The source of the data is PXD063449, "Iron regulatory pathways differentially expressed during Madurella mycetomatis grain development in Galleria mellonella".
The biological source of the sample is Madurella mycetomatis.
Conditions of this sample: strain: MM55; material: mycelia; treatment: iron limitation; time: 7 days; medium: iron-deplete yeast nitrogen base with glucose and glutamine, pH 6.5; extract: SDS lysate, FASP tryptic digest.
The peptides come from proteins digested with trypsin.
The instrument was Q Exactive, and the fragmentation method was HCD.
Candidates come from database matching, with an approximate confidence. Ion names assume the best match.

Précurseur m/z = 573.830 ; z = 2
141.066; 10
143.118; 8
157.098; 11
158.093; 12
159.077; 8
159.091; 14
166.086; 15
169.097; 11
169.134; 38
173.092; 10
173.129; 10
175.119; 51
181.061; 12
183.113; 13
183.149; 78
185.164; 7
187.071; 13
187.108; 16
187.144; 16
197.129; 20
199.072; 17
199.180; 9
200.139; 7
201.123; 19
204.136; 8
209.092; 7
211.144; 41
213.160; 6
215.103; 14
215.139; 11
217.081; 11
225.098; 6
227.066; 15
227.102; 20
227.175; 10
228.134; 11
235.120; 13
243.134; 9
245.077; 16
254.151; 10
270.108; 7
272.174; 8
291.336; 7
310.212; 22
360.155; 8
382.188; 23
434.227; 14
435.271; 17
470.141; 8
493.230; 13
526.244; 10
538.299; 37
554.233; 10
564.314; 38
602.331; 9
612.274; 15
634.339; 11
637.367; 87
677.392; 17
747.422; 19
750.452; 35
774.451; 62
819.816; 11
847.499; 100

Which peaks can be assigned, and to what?
175.119 = y1, 538.299 = y4, 637.367 = y5, 750.452 = y6, 847.499 = y7, 187.071 = b2, 158.093 = y1-17, 159.077 = a2, 310.212 = internal-PIV

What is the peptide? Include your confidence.
* ADIPIVYTVR, probability 0.99

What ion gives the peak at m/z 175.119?
The peak at m/z 175.119 is y1: the last residue (R), charge 1+.

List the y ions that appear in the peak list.
y1, y4, y5, y6 and y7.

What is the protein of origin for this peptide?
Pentafunctional AROM polypeptide (MMYC01_210504, A0A175VQK6), residues 1102 to 1111.

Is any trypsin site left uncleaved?
None were missed.